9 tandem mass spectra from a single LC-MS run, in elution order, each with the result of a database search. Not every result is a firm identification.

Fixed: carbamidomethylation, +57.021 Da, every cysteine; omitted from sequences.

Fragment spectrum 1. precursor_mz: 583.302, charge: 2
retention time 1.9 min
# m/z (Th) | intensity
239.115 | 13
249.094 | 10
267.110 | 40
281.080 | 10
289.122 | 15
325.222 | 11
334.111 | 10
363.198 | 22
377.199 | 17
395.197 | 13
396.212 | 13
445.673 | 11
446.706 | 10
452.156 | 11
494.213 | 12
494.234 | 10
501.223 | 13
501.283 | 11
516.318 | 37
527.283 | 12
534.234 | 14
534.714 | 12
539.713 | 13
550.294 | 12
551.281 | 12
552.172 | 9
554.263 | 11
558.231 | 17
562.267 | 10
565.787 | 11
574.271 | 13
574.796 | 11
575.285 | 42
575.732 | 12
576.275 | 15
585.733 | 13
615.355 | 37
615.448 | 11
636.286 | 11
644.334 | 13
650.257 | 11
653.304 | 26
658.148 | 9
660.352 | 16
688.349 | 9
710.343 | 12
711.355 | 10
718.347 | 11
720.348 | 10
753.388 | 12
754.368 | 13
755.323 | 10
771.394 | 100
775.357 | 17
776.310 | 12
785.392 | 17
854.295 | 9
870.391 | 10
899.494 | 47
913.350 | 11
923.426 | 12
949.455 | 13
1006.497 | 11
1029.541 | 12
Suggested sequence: HEKPVPDSTR
Confidence in the match: 60%
Close rivals: -
Precursor neutral mass: 1164.589 Da
Ion assignments:
363.20  y(3)
575.29  y(5)
771.39  y(7)
899.49  y(8)
267.11  b(2)
395.20  b(3)
753.39  y(7)-H2O
754.37  y(7)-NH3
249.09  b(2)-H2O
377.20  b(3)-H2O
785.39  b(7)-H2O
239.12  a(2)
574.80  parent-NH3^2
325.22  internal KPV

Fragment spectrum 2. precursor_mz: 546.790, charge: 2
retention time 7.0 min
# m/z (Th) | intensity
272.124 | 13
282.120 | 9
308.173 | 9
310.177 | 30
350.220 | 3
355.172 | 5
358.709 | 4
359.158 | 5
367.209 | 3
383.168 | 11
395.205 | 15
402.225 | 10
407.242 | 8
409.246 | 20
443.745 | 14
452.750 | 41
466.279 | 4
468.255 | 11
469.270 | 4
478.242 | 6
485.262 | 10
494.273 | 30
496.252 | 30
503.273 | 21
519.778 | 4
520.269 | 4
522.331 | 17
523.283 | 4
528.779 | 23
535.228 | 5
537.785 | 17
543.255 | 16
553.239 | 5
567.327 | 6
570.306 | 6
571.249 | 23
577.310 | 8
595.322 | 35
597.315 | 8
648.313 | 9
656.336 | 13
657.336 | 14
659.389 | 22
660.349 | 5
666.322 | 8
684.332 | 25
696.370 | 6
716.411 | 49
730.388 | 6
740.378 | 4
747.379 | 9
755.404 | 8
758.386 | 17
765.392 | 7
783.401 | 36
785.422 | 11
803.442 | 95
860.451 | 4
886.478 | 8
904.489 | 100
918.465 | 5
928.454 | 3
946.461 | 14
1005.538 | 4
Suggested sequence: unknown
Precursor neutral mass: 1091.565 Da

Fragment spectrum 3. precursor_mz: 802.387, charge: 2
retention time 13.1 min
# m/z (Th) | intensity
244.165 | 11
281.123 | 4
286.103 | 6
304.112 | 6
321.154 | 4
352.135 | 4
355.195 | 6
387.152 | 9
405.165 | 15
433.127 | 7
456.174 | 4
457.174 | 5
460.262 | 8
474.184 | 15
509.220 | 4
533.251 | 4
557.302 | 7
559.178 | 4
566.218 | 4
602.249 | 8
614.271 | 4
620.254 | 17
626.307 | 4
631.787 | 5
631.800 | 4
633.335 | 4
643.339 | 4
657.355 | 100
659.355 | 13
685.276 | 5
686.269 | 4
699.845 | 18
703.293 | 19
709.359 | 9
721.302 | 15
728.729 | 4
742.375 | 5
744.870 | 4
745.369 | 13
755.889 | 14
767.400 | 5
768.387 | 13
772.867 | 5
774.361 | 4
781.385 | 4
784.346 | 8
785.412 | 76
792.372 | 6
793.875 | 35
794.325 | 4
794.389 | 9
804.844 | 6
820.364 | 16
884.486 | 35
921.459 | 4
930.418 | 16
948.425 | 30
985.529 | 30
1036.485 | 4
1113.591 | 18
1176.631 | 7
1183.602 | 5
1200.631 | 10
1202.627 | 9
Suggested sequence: STDTSQTQQPTGQPK
Confidence in the match: 55%
Close rivals: -
Precursor neutral mass: 1602.759 Da
Ion assignments:
244.17  y(2)
304.11  b(3)
405.17  b(4)
620.25  b(6)
721.30  b(7)
355.20  y(3)-NH3
286.10  b(3)-H2O
387.15  b(4)-H2O
474.18  b(5)-H2O
602.25  b(6)-H2O
703.29  b(7)-H2O
793.88  parent-NH3^2

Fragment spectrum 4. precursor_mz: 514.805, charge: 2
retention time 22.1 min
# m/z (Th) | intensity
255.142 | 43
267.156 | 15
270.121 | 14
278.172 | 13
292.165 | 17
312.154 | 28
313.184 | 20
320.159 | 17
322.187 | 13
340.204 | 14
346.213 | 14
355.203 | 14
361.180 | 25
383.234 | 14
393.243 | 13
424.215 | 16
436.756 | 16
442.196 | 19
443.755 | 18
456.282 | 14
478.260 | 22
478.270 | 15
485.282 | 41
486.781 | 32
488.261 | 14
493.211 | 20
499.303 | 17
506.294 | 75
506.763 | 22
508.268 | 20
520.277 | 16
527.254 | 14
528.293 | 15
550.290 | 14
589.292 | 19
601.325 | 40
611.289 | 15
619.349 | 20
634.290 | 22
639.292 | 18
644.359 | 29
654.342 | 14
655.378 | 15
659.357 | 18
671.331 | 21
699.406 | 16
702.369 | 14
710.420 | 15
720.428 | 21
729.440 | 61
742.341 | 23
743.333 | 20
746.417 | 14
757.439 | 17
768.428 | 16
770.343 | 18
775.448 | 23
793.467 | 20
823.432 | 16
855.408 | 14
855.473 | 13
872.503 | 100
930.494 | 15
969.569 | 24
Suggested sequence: RPLYNLPR
Confidence in the match: 75%
Close rivals: -
Precursor neutral mass: 1027.595 Da
Ion assignments:
499.30  y(4)
775.45  y(6)
872.50  y(7)
436.76  y(7)^2
644.36  b(5)
757.44  b(6)
855.47  y(7)-NH3
729.44  a(6)
506.29  parent-NH3^2

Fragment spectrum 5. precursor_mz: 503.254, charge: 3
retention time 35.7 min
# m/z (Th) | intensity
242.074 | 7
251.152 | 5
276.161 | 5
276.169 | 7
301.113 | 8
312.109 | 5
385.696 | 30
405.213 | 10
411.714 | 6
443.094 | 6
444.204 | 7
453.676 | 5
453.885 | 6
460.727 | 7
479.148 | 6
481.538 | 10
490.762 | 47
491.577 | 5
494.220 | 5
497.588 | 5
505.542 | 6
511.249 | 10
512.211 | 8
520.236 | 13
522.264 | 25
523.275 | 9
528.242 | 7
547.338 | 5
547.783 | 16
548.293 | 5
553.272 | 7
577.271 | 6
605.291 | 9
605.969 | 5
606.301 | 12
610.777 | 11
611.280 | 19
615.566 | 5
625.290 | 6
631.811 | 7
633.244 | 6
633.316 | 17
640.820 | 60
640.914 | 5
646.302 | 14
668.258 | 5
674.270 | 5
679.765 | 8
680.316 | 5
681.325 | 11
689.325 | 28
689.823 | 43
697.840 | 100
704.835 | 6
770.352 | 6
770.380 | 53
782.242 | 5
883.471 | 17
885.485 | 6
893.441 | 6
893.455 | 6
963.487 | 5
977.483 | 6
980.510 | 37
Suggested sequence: INADNPVHIEETR
Confidence in the match: 65%
Close rivals: LNADNPVHIEETR (confidence 30%)
Leucine and isoleucine cannot be told apart here.
Precursor neutral mass: 1506.740 Da
Ion assignments (best match):
276.17  y(2)
405.21  y(3)
883.47  y(7)
980.51  y(8)
490.76  y(8)^2
547.78  y(9)^2
605.29  y(10)^2
640.82  y(11)^2
697.84  y(12)^2
528.24  b(5)
625.29  b(6)
963.49  y(8)-NH3
631.81  y(11)-H2O^2
689.33  y(12)-NH3^2
497.59  parent-NH3^3
251.15  internal HI
301.11  internal NAD
689.82  y(12)-NH3^2 isotope

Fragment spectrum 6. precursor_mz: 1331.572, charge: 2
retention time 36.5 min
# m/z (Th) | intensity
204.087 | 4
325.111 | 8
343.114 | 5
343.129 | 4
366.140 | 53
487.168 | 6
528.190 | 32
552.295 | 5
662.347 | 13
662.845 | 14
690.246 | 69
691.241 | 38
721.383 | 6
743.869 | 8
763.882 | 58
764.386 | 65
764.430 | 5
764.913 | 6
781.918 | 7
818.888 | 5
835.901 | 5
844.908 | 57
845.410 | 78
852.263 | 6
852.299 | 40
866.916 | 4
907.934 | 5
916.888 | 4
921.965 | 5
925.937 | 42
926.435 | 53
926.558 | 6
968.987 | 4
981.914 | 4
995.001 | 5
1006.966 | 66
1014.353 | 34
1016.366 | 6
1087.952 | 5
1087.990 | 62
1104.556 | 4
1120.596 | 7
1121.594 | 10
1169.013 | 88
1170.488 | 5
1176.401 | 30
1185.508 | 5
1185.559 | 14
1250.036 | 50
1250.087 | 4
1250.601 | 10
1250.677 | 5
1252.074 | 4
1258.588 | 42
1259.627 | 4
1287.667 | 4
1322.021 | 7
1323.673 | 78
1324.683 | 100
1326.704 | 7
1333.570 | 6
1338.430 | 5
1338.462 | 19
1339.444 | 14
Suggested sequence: unassigned
Precursor neutral mass: 2661.129 Da

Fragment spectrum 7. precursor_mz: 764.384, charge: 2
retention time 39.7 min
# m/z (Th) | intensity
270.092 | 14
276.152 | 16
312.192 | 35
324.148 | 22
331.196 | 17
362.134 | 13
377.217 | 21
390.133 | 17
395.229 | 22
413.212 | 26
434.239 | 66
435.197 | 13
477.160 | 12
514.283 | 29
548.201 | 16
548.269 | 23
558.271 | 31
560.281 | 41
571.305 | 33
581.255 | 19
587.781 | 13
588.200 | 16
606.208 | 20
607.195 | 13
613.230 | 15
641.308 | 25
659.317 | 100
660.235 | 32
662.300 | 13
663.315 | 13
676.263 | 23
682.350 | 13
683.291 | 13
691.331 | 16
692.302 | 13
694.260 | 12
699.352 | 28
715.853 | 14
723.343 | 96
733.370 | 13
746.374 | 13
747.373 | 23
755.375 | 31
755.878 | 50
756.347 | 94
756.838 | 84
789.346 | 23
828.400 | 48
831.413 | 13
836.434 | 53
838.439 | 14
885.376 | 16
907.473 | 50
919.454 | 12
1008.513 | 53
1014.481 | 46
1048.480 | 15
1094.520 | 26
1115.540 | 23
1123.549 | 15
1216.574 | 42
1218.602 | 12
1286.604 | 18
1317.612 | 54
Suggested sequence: not identified
Precursor neutral mass: 1526.753 Da

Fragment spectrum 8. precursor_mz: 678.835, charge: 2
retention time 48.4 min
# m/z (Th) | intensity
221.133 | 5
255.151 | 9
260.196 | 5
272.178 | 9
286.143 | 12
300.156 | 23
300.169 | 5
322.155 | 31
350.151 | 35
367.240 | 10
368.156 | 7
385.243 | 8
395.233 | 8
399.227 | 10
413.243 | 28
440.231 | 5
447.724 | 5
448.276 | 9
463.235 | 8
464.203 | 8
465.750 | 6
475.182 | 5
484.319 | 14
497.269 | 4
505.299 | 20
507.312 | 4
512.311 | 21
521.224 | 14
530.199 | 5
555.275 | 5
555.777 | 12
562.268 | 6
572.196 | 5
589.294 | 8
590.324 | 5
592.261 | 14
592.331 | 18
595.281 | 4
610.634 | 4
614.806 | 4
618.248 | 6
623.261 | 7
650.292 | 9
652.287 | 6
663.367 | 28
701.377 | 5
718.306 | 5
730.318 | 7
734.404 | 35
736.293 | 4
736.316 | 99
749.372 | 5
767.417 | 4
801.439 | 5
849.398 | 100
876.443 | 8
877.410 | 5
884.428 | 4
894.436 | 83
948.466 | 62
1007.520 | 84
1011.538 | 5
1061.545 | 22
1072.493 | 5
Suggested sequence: YWLCAASGTSIK
Confidence in the match: 99%
Close rivals: -
Intensity explained: 37%; Bonds covered: 8 of 11; Precursor neutral mass: 1355.655 Da
Ion assignments:
260.20  y(2)
448.28  y(4)
505.30  y(5)
592.33  y(6)
663.37  y(7)
734.40  y(8)
894.44  y(9)
447.72  y(9)^2
1007.52  y(10)
350.15  b(2)
463.24  b(3)
623.26  b(4)
877.41  y(9)-NH3
322.16  a(2)

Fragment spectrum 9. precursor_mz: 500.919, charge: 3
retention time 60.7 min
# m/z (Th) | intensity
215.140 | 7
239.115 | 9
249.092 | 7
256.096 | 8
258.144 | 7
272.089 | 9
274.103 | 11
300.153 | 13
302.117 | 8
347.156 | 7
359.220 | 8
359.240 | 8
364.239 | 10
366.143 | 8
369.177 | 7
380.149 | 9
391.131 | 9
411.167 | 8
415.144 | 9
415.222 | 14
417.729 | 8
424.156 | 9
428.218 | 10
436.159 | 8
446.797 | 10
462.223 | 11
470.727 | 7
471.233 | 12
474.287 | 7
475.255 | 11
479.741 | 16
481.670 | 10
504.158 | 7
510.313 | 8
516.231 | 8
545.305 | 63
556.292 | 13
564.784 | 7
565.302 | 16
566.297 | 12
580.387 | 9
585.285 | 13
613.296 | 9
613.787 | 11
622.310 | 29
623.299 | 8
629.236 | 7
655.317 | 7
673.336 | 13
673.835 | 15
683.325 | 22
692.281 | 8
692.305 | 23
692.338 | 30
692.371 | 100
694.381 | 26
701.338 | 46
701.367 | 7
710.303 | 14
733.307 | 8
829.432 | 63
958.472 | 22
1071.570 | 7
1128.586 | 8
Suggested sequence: unknown
Precursor neutral mass: 1499.735 Da

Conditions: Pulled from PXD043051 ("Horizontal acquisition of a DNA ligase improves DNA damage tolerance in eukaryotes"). The biological material was derived from Adineta vaga. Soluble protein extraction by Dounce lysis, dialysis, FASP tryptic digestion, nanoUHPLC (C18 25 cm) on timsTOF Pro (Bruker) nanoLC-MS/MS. The enzyme used for digestion was trypsin. Which instrument? timsTOF Pro.